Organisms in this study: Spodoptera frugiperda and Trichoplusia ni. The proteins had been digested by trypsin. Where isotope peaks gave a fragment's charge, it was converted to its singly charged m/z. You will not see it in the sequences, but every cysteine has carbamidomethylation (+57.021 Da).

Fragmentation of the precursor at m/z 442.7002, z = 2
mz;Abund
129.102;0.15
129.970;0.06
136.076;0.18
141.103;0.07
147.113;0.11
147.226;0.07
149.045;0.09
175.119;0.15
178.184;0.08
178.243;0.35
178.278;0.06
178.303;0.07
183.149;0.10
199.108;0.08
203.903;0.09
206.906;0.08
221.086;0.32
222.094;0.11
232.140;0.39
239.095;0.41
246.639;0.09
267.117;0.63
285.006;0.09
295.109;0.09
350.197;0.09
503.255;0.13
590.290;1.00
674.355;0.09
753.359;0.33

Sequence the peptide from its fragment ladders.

Precursor m/z 442.7002, charge 2+, neutral mass 883.386 Da.

y series, C-terminal residue first, counted from water plus a proton (19.018):
y1 175.119: +156.101 = R
y2 232.140: +57.021 = G
y? 503.255: +271.115 = possibly D + R (order not shown)
y? 590.290: +87.035 = S
y? 753.359: +163.069 = Y
Last y ion to whole peptide (MH+): 131.03 = M

What the steps support is MYS[gap 271.115]GR; they leave the rest open.

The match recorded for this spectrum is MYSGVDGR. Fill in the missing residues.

GVD accounts for the 271.115 gap (calc. 271.117).
Calculated mass 883.386 Da; observed 883.386 Da.

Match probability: 98%
Annotation: 136.076 [imm(Y)], 175.119 [y1], 232.140 [y2], 267.117 [a2], 295.109 [b2], 503.255 [y5], 590.290 [y6], 753.359 [y7]